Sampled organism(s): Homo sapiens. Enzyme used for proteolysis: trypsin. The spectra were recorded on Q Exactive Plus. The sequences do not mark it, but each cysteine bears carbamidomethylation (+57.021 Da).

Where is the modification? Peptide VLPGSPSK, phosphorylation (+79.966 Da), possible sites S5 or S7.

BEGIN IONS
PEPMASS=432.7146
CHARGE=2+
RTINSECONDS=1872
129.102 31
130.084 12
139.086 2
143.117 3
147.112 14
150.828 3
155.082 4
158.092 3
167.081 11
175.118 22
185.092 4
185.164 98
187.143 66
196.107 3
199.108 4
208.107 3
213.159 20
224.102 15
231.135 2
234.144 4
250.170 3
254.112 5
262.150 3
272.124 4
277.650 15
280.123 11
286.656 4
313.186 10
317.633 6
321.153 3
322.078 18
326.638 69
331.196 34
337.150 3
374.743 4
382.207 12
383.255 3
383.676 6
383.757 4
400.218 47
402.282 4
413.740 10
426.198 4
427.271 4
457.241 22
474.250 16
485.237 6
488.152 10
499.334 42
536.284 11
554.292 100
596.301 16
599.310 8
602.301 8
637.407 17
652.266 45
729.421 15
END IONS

Evidence: y2 at 234.144 and y3 at 331.196. Fits S5. Does not fit S7. S5 bears the modification, and the peptide is VLPGS(ph)PSK.

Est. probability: 0.99
Interpreted peaks: {"y1-H2O": 129.10, "y1-NH3": 130.08, "y1": 147.11, "int(PG)": 155.08, "int(PS-H2O)": 167.08, "int(PS)": 185.09, "a2": 185.16, "b2": 213.16, "y2": 234.14, "y6-H3PO4++": 277.65, "y3-H2O": 313.19, "y6-H2O++": 317.63, "int(PGS(ph))": 322.08, "y6++": 326.64, "y3": 331.20, "y4-H3PO4": 400.22, "y5-H3PO4": 457.24, "y6-H3PO4": 554.29, "y6": 652.27}